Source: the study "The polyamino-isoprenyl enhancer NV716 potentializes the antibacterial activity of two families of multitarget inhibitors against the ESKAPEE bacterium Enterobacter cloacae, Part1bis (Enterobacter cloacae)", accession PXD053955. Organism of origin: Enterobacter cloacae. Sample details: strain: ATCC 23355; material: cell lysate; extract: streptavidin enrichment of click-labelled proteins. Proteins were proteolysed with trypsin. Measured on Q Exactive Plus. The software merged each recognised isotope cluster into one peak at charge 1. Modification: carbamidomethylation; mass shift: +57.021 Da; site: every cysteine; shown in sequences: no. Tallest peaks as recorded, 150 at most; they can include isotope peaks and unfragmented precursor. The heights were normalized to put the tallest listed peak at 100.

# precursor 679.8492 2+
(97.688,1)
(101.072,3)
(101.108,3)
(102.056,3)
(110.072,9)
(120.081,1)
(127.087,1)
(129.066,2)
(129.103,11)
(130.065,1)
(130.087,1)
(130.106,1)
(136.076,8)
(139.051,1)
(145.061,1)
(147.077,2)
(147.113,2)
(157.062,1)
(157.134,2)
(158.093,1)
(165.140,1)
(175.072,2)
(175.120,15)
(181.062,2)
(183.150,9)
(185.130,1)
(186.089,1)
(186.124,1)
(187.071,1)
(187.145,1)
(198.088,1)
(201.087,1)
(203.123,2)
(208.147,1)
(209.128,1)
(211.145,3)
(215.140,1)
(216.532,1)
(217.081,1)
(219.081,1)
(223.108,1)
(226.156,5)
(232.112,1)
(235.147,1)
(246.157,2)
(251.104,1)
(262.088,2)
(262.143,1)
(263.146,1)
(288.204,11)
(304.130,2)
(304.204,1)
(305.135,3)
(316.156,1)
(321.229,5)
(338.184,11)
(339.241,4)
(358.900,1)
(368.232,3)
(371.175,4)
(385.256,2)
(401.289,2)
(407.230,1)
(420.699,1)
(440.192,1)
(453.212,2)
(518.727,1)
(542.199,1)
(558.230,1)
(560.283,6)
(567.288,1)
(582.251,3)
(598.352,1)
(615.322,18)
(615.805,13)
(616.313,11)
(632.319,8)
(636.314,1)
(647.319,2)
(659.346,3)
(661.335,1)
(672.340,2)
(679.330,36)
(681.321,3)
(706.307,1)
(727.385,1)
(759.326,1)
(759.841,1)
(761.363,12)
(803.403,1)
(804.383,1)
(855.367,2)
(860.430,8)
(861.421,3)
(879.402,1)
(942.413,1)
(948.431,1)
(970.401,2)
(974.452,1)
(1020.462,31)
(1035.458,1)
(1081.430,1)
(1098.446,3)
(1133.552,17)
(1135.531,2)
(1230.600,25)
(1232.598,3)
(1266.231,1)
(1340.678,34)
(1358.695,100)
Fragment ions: 175.120 y1 +R, 288.204 y2 +L, 385.256 y3 +P, 632.319 y5 +SC, 761.363 y6 +E, 860.430 y7 +V, 1020.462 y8 +C, 1133.552 y9 +I, 1230.600 y10 +P, 615.805 y10++, 226.156 b2 +KP, 339.241 b3 +I, 727.385 b6 +CVE, 974.452 b8 +SC, 158.093 y1-NH3, 368.232 y3-NH3, 208.147 b2-H2O, 209.128 b2-NH3, 321.229 b3-H2O, 101.108 a1, 1358.695 prec, 371.175 PIC internal, 102.056 imm. E
Suggested sequence: KPICVESCPLR
Certainty: 99%
Modifications: only the fixed ones
Formula: C57H99N17O17S2
Precursor mass error: -0.6 ppm
Matched intensity: 51%
Bonds covered: 9 of 10
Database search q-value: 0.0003
Residues the ladder does not order: S7-C8